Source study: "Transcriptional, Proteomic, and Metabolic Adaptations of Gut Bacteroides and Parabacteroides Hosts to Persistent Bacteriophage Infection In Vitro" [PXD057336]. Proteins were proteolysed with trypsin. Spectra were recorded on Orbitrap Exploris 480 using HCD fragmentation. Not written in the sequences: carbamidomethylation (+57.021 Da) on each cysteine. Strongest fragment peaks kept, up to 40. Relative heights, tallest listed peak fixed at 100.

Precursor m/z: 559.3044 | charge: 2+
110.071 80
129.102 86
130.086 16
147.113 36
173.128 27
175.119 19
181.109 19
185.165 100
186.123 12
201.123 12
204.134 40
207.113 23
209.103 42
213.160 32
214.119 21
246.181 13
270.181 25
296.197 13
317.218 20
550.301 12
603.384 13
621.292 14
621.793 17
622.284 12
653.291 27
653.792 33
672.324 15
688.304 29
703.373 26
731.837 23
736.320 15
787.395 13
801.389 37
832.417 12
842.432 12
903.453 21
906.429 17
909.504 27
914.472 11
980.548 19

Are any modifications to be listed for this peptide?
No, none to report.

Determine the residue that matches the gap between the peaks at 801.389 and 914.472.
The interval measures 113.083 and matches leucine or isoleucine (L/I), residue mass 113.084.

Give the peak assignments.
147.113: y1
204.134: y2
317.218: y3
909.504: y9
980.548: y10
209.103: b2
688.304: b7
801.389: b8
914.472: b9
129.102: y1-H2O
130.086: y1-NH3
186.123: y2-H2O
181.109: a2
550.301: p-H2O++
110.071: Imm-H

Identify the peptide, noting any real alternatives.
HAGYSTAIIGK
Confidence: secure

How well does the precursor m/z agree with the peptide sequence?
Expected m/z 559.3037; deviation +1.3 ppm.

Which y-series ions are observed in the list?
y1, y2, y3, y9 and y10.

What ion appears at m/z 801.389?
At m/z 801.389: b8, corresponding to the first 8 residues (HAGYSTAI), charge 1+.

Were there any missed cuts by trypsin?
None present.